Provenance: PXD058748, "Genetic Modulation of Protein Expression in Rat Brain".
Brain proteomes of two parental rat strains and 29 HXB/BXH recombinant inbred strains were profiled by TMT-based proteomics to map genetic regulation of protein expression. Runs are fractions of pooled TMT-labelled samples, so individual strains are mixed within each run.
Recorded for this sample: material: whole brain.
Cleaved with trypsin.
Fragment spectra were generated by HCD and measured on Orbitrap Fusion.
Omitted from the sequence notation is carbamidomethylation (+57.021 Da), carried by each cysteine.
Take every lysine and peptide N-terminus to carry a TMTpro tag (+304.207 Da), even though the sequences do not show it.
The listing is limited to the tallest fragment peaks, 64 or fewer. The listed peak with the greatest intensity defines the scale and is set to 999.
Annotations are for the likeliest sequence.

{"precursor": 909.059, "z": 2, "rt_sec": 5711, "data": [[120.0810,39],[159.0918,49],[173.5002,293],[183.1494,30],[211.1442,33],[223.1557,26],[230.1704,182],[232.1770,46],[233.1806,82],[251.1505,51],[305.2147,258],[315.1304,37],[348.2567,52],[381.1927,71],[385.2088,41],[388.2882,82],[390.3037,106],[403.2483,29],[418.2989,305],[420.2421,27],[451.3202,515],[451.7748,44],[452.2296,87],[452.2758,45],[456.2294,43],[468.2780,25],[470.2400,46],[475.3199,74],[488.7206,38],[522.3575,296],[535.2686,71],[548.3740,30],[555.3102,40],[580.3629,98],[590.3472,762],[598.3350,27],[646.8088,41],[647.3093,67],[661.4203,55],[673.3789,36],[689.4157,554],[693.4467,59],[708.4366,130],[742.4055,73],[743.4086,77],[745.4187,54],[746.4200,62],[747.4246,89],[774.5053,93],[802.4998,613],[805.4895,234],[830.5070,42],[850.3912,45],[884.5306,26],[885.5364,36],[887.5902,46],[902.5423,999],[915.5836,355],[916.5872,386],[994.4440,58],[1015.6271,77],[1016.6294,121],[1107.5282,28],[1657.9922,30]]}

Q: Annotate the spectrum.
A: 451.32 (y1), 522.36 (y2), 708.44 (y3), 805.49 (y4), 902.54 (y5), 451.77 (y5++), 1015.63 (y6), 418.30 (b1), 475.32 (b2), 590.35 (b3), 689.42 (b4), 802.50 (b5), 915.58 (b6), 390.30 (a1), 661.42 (a4), 774.51 (a5), 887.59 (a6), 183.15 (LP-CO internal), 211.14 (LP internal), 381.19 (PPW internal), 385.21 (GDVI internal), 452.23 (PPWA internal), 159.09 (W immonium), 305.21 (tag ion), 452.28 (y5++ isotope), 916.59 (b6 isotope)

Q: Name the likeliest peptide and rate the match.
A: LGDVILPPWAK (0.99)

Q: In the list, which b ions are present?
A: b1, b2, b3, b4, b5 and b6.